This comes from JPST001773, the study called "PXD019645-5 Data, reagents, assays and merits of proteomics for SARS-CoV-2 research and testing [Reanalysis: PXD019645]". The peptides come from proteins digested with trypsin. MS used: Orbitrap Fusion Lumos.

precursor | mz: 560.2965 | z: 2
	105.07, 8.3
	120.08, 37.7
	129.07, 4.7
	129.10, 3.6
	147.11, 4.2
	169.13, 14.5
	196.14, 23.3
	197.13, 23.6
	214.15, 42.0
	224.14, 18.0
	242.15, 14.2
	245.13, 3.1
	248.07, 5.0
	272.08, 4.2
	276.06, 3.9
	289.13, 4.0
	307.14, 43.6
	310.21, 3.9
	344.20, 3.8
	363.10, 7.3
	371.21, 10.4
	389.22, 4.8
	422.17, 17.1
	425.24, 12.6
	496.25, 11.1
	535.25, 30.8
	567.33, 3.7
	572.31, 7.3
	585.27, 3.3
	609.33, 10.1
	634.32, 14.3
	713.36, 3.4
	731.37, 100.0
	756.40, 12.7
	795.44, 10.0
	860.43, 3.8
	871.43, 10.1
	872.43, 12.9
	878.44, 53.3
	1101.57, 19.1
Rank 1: QIFPVLDC[+57.0215]K [firm, 99%]
Mods: carbamidomethylation on C8
Formula: C51H82N12O14S
Mass error: -0.9 ppm
Matched intensity: 79%
Neutral mass: 1118.578 Da
Residues whose order the peaks leave open: Q1-I2
What each peak is:
	105.07, 8.3 unknown
	120.08, 37.7 immonium F
	129.07, 4.7 unknown
	129.10, 3.6 y1-H2O
	147.11, 4.2 y1
	169.13, 14.5 PV-CO internal
	196.14, 23.3 unknown
	197.13, 23.6 PV internal
	214.15, 42.0 a2
	224.14, 18.0 b2-H2O
	242.15, 14.2 b2
	245.13, 3.1 FP internal
	248.07, 5.0 DC[+57.0215]-CO internal
	272.08, 4.2 unknown
	276.06, 3.9 DC[+57.0215] internal
	289.13, 4.0 y2-H2O
	307.14, 43.6 y2
	310.21, 3.9 PVL internal
	344.20, 3.8 FPV internal
	363.10, 7.3 unknown
	371.21, 10.4 b3-H2O
	389.22, 4.8 b3
	422.17, 17.1 y3
	425.24, 12.6 PVLD internal
	496.25, 11.1 unknown
	535.25, 30.8 y4
	567.33, 3.7 b5-H2O
	572.31, 7.3 unknown
	585.27, 3.3 PVLDC[+57.0215] internal
	609.33, 10.1 unknown
	634.32, 14.3 y5
	713.36, 3.4 y6-H2O
	731.37, 100.0 y6
	756.40, 12.7 unknown
	795.44, 10.0 b7-H2O
	860.43, 3.8 y7-H2O
	871.43, 10.1 unknown
	872.43, 12.9 unknown
	878.44, 53.3 y7
	1101.57, 19.1 unknown